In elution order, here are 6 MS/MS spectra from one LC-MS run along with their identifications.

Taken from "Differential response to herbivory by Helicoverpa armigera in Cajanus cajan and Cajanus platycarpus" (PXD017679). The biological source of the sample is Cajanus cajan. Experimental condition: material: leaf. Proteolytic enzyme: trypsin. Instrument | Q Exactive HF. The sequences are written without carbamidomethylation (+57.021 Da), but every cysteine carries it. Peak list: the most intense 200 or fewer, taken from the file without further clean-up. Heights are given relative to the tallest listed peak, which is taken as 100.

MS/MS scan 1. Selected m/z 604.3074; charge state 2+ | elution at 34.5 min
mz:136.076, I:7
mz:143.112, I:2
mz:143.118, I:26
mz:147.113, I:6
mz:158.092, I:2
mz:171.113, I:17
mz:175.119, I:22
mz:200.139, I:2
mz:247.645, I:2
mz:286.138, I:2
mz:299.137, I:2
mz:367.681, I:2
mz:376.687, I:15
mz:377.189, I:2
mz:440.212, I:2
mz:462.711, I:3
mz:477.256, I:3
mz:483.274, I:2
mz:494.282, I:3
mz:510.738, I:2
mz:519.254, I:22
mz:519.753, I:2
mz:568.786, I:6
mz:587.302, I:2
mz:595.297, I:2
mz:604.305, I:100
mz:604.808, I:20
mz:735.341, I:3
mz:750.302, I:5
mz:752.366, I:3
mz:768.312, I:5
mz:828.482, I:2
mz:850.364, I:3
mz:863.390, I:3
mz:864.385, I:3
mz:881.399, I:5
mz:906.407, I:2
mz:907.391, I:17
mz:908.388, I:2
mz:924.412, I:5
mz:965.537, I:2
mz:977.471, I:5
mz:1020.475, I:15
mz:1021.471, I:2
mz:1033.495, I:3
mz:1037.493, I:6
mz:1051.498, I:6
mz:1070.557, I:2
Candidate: AVLGDEEYRR (99%)
Theoretical neutral mass: 1206.5993 Da
Assignments:
  136.076 imm. Y
  143.118 a2
  158.092 y1-NH3
  171.113 b2
  175.119 y1
  286.138 internal LGD
  367.681 y5-H2O²⁺
  376.687 y5²⁺
  377.189 y5²⁺ 13C
  462.711 y7²⁺
  477.256 y3-NH3
  494.282 y3
  510.738 y8-NH3²⁺
  519.254 y8²⁺
  519.753 y8²⁺ 13C
  568.786 y9²⁺
  595.297 p-H2O²⁺
  604.305 p²⁺
  604.808 p²⁺ 13C
  735.341 y5-NH3
  752.366 y5
  850.364 y6-NH3
  906.407 y7-H2O
  907.391 y7-NH3
  908.388 y7-NH3 13C
  924.412 y7
  1020.475 y8-NH3
  1021.471 y8-NH3 13C
  1033.495 b9
  1037.493 y8

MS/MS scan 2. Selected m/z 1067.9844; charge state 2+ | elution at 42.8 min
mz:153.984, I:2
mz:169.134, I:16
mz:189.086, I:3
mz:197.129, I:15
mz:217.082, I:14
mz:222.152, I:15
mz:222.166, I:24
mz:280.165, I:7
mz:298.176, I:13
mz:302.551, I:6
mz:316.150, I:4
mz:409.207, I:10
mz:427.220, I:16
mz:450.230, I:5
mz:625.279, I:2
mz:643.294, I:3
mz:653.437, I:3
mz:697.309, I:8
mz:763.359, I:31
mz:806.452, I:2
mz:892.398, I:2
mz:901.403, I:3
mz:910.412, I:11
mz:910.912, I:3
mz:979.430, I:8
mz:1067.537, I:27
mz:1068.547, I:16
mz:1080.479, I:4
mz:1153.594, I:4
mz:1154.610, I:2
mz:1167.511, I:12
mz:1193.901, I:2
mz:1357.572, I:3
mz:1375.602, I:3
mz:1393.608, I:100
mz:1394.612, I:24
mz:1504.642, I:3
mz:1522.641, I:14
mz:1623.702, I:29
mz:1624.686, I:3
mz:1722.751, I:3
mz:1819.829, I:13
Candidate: SEVPVTEPESTSEPSESTSR (99%)
Theoretical neutral mass: 2133.9550 Da
Assignments:
  169.134 internal VP-CO
  189.086 a2
  197.129 internal VP
  217.082 b2
  280.165 internal PVT-H2O
  298.176 internal PVT
  316.150 b3
  427.220 internal PVTE
  450.230 y4
  697.309 y13²⁺
  763.359 y7
  892.398 y8
  901.403 y17-H2O²⁺
  910.412 y17²⁺
  910.912 y17²⁺ 13C
  979.430 y9
  1080.479 y10
  1167.511 y11
  1375.602 y13-H2O
  1393.608 y13
  1394.612 y13 13C
  1504.642 y14-H2O
  1522.641 y14
  1623.702 y15
  1722.751 y16
  1819.829 y17

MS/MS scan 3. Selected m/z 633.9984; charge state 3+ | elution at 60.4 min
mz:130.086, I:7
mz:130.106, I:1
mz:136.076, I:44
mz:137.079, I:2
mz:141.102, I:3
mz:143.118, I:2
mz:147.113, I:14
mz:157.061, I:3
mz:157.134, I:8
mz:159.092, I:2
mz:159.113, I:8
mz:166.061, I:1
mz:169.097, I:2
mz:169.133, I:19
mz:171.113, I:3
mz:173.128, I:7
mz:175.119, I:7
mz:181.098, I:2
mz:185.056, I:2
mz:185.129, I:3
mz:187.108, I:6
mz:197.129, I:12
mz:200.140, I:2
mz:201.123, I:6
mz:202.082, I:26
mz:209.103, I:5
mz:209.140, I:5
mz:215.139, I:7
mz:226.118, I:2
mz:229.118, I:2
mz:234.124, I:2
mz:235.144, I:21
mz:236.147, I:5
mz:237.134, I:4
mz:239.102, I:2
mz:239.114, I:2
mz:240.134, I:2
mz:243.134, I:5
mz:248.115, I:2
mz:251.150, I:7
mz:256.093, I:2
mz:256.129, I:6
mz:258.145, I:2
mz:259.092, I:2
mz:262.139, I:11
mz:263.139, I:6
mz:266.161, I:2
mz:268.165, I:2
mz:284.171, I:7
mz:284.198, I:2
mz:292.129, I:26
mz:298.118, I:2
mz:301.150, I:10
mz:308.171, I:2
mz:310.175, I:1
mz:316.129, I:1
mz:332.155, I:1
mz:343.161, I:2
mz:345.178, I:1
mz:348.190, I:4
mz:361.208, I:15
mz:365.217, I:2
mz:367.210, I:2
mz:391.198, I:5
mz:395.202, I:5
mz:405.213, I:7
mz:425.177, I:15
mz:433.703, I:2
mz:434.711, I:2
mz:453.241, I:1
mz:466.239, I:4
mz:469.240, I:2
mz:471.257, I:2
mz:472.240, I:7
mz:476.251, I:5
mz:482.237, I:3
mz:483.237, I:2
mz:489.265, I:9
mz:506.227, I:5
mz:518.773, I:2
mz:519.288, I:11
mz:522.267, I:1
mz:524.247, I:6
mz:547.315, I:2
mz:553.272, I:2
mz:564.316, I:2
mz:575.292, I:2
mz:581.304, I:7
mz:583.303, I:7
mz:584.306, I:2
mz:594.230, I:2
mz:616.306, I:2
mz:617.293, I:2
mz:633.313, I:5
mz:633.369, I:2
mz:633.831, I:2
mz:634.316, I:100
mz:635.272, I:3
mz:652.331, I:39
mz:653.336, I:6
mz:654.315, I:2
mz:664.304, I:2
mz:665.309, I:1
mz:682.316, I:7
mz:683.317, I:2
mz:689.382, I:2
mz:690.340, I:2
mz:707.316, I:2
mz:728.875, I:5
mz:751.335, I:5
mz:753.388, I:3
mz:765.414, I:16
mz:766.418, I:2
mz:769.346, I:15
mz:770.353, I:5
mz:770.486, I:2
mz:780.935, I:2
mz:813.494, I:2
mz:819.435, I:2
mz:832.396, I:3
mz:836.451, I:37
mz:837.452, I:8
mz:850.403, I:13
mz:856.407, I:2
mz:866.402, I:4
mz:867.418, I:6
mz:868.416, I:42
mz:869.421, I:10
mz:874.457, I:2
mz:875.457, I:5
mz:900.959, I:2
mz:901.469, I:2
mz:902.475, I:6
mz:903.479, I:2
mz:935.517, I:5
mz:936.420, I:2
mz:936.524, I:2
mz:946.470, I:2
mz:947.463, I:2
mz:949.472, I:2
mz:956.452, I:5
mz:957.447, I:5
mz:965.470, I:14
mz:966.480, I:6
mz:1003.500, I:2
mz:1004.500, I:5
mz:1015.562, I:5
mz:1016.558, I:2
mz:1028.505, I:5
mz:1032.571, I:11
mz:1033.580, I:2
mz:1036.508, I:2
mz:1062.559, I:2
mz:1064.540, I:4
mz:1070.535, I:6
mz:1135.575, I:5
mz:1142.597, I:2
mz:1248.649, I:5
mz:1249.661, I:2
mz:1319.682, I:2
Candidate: VSSAVHATDPVAIYQVDK (99%)
Theoretical neutral mass: 1898.9738 Da
Assignments:
  130.086 y1-NH3
  136.076 imm. Y
  137.079 imm. Y 13C
  143.118 internal AV-CO
  147.113 y1
  157.134 internal AI-CO
  159.113 a2
  169.097 b2-H2O
  169.133 internal PV-CO
  171.113 internal AV
  185.129 internal AI
  187.108 b2
  197.129 internal PV
  209.103 internal HA
  209.140 internal VH-CO
  237.134 internal VH
  240.134 internal SAV-H2O
  256.129 b3-H2O
  258.145 internal SAV
  262.139 y2
  268.165 internal PVA
  284.198 internal VAI
  292.129 internal YQ
  308.171 internal AVH
  343.161 internal QVD
  345.178 b4
  348.190 internal AIY
  361.208 y3
  391.198 internal YQV
  395.202 internal SAVH
  405.213 internal IYQ
  425.177 internal HATD
  471.257 y4-H2O
  472.240 y4-NH3
  476.251 internal AIYQ
  489.265 y4
  506.227 internal YQVD
  581.304 b6
  728.875 y13²⁺
  753.388 b8
  765.414 y6
  766.418 y6 13C
  836.451 y7
  837.452 y7 13C
  850.403 b9-H2O
  868.416 b9
  869.421 b9 13C
  900.959 y17²⁺
  935.517 y8
  936.524 y8 13C
  947.463 b10-H2O
  965.470 b10
  966.480 b10 13C
  1032.571 y9
  1033.580 y9 13C
  1064.540 b11
  1135.575 b12
  1248.649 b13
  1249.661 b13 13C
  1319.682 y12

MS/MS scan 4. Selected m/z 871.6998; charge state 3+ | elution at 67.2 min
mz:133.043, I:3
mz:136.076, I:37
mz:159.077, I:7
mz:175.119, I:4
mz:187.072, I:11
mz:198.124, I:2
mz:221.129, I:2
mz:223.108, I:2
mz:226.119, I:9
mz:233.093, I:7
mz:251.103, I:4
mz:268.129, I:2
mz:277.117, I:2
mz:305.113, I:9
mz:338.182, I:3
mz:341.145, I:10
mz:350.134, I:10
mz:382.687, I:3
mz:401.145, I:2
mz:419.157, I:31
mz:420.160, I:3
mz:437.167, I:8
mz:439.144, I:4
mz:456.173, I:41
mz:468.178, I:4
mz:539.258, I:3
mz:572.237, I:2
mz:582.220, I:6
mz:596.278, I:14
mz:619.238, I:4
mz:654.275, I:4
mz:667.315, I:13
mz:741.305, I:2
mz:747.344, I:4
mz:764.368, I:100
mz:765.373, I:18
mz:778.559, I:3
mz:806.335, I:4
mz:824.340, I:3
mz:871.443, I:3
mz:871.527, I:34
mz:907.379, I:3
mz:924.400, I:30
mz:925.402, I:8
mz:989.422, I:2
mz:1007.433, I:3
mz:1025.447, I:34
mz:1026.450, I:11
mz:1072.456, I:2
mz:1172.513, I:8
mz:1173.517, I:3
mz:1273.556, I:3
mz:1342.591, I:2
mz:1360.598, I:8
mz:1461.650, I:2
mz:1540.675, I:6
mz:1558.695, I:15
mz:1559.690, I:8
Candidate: DAYSYPQDDPTSTFTCPAGSNYR (99%)
Theoretical neutral mass: 2612.0762 Da
Assignments:
  133.043 imm. C(cam)
  136.076 imm. Y
  159.077 a2
  175.119 y1
  187.072 b2
  198.124 internal PQ-CO
  223.108 internal YS-CO
  226.119 internal PQ
  233.093 internal YS-H2O
  251.103 internal YS
  338.182 y2
  341.145 internal PQD
  350.134 b3
  382.687 y7²⁺
  419.157 b4-H2O
  420.160 b4-H2O 13C
  437.167 b4
  456.173 internal PQDD
  539.258 y4
  582.220 b5-H2O
  596.278 y5
  654.275 internal PQDDPT
  667.315 y6
  747.344 y7-NH3
  764.368 y7
  765.373 y7 13C
  907.379 y8-NH3
  924.400 y8
  925.402 y8 13C
  1007.433 y18²⁺
  1025.447 y9
  1026.450 y9 13C
  1172.513 y10
  1173.517 y10 13C
  1273.556 y11
  1342.591 y12-H2O
  1360.598 y12
  1461.650 y13
  1540.675 y14-H2O
  1558.695 y14
  1559.690 y14 13C

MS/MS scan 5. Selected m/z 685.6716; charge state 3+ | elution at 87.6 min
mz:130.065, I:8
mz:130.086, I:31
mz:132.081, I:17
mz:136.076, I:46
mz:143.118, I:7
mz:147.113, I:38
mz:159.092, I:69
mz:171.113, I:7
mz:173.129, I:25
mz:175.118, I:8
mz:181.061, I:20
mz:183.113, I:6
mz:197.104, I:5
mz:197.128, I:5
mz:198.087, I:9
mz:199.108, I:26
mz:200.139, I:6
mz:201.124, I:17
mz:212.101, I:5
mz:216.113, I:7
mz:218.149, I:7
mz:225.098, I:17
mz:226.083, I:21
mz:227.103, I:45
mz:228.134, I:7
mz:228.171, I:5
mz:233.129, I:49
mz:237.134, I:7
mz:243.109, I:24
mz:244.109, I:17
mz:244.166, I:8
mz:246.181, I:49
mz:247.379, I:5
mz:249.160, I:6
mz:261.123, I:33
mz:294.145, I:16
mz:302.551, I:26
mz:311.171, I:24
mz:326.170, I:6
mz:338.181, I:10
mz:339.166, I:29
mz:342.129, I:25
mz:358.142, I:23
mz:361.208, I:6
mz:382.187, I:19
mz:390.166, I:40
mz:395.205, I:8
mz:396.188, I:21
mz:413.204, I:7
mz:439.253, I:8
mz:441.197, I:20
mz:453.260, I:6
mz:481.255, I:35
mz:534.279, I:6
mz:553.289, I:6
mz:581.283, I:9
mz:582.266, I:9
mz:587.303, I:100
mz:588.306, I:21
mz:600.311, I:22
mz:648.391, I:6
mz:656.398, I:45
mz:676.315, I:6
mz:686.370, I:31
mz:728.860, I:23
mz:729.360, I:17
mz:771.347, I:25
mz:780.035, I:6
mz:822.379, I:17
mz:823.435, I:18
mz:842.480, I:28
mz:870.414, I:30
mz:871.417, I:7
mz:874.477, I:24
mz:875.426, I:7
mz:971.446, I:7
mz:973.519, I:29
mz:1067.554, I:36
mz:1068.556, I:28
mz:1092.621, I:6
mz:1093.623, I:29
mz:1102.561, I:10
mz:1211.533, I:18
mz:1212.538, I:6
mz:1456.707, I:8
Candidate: QNLGWPYEPFHVPEDVK (99%)
Theoretical neutral mass: 2053.9898 Da
Assignments:
  130.086 y1-NH3
  136.076 imm. Y
  147.113 y1
  159.092 imm. W
  225.098 b2-H2O
  226.083 b2-NH3
  228.171 y2-H2O
  243.109 b2
  246.181 y2
  326.170 internal VPE
  338.181 b3-H2O
  339.166 b3-NH3
  342.129 internal PED
  361.208 y3
  382.187 internal PFH
  390.166 internal PYE
  395.205 b4-H2O
  396.188 b4-NH3
  441.197 internal VPED
  481.255 internal PFHV
  534.279 y9²⁺
  581.283 b5-H2O
  582.266 b5-NH3
  587.303 y5
  588.306 y5 13C
  676.315 b11-H2O²⁺
  728.860 y12²⁺
  729.360 y12²⁺ 13C
  771.347 internal PYEPFH
  823.435 y7
  1067.554 y9
  1068.556 y9 13C
  1456.707 y12
Probably mixed in: ATPEMWPDLIAK (2+, m/z 686.35): y2 218.149, y6 656.398, y7 842.480, y8 973.519, y9 1102.561

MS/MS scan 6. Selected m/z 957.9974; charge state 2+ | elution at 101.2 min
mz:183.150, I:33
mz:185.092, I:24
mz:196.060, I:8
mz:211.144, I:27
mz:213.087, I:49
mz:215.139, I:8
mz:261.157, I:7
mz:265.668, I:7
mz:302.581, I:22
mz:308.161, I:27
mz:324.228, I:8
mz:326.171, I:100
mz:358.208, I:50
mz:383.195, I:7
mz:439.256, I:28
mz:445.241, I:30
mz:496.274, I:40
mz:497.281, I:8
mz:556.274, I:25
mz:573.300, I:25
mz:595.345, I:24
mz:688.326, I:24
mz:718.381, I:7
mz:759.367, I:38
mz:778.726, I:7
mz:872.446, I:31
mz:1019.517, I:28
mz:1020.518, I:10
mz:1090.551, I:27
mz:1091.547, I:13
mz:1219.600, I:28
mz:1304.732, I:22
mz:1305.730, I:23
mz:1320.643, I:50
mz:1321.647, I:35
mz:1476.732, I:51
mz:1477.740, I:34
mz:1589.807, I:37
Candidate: DPILGVTEAFLADQSPNK (99%)
Theoretical neutral mass: 1913.9735 Da
Assignments:
  183.150 internal PI-CO
  185.092 a2
  211.144 internal PI
  213.087 b2
  261.157 y2
  308.161 b3-H2O
  324.228 internal PIL
  326.171 b3
  358.208 y3
  439.256 b4
  445.241 y4
  496.274 b5
  497.281 b5 13C
  556.274 y5-NH3
  573.300 y5
  595.345 b6
  688.326 y6
  759.367 y7
  872.446 y8
  1019.517 y9
  1020.518 y9 13C
  1090.551 y10
  1091.547 y10 13C
  1219.600 y11
  1320.643 y12
  1321.647 y12 13C
  1476.732 y14
  1477.740 y14 13C
  1589.807 y15